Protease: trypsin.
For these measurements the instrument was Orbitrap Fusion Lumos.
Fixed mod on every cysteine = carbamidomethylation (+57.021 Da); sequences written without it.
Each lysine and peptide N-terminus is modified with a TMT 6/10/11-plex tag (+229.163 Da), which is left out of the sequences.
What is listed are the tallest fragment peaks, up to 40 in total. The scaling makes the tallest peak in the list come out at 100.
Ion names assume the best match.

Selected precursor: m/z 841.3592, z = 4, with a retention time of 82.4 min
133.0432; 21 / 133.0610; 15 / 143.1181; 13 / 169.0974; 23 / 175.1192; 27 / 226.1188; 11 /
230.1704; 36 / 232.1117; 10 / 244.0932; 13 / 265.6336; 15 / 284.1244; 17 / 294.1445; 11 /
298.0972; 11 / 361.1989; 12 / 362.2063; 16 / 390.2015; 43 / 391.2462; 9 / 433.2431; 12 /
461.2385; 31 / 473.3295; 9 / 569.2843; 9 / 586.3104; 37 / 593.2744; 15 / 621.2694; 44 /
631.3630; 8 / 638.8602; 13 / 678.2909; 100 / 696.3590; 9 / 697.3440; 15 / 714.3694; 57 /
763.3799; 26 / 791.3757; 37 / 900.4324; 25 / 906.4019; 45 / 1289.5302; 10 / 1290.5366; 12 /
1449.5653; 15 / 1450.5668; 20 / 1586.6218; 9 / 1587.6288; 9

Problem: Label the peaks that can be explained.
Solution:
y1 +R	175.1192
y2 +W	361.1989
y4 +PQ	586.3104
y5 +Q	714.3694
y7 +AD	900.4324
y10 +NCD	1289.5302
y11 +C	1449.5653
y12 +H	1586.6218
b1 +C	390.2015
b2 +A	461.2385
b3 +C	621.2694
b4 +G	678.2909
b5 +L	791.3757
b6 +D	906.4019
y4-NH3	569.2843
y5-NH3	697.3440
a1	362.2063
a2	433.2431
a3	593.2744
a5	763.3799
internal PA	169.0974
internal QP	226.1188
internal DQ	244.0932
internal DPA	284.1244
internal HC	298.0972
C(cam) immonium	133.0432
intact tag	230.1704
y10 M+1	1290.5366
y11 M+1	1450.5668
y12 M+1	1587.6288

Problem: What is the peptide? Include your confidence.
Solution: CACGLDQSCVDPALHCNCDADQPQWR (confident)

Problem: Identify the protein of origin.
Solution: Contactin-associated protein 1 (Cntnap1, O54991), residues 716 to 741.